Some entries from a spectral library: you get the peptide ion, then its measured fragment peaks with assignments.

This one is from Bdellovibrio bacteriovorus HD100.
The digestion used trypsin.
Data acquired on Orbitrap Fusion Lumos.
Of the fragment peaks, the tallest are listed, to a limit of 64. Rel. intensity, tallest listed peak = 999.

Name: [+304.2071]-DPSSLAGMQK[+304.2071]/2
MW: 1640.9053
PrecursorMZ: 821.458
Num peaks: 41
201.925 59
226.826 483
230.170 181
271.007 49
305.215 184 whole tag
325.887 46
342.949 51
388.288 123
418.301 92
420.242 999 b1
451.318 264 y1
538.312 167
548.372 71
561.794 50
579.377 84 y2
591.323 103
635.334 81
651.397 192
661.385 64
673.347 112 b4-H2O
690.394 65
691.358 97 b4
710.418 81 y3
745.394 70
750.464 139
767.443 295 y4
776.453 67 a5
787.499 66
793.420 110
804.437 80 b5
838.481 245 y5
875.475 76 b6
932.507 62 b7
1063.543 114 b8
1156.484 64
1191.600 125 b9
1222.679 673 y9
1480.779 107
1482.776 330
1484.776 298
1486.791 136
Estimated probability: 0.99